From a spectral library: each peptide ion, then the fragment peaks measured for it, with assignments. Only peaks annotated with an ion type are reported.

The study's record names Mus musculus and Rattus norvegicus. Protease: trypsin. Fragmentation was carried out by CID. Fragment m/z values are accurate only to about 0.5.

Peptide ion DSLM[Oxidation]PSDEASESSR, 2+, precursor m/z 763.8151
298.04 / 54 [b3-H2O]; 316.17 / 43 [b3]; 445.24 / 91 [b4-H2O];
463.20 / 148 [b4]; 532.77 / 20 [y10^2+]; 565.32 / 37 [y5];
597.28 / 26 [y11-H2O^2+]; 606.26 / 132 [y11^2+]; 636.33 / 30 [y6];
662.92 / 49 [y12^2+]; 880.39 / 27 [y8]; 962.56 / 34 [b9];
1046.53 / 33 [y10-H2O]; 1064.45 / 999 [y10]; 1065.42 / 30 [y10 M+1];
1211.53 / 41 [y11]
Certainty: firm, 99%

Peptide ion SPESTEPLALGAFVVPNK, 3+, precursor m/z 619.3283
341.27 / 82 [y3-NH3]; 358.25 / 350 [y3]; 457.13 / 878 [b9^2+ or y4];
473.19 / 109 [y9^2+]; 504.20 / 84 [b10-H2O^2+]; 513.32 / 182 [b10^2+];
541.74 / 894 [b11^2+]; 556.35 / 626 [y5]; 577.26 / 679 [b12^2+];
650.95 / 677 [b13^2+]; 686.37 / 88 [y6-NH3]; 700.44 / 999 [b14^2+];
703.41 / 729 [y6]; 749.90 / 568 [b15^2+]; 774.46 / 194 [y7];
831.50 / 423 [y8]; 832.46 / 89 [y8 M+1]; 841.51 / 94 [b8];
894.47 / 59 [b9-H2O]; 912.45 / 525 [b9]; 944.57 / 49 [y9];
1025.60 / 123 [b10]; 1082.59 / 193 [b11]; 1153.65 / 289 [b12];
1300.75 / 117 [b13]
Certainty: firm, 99%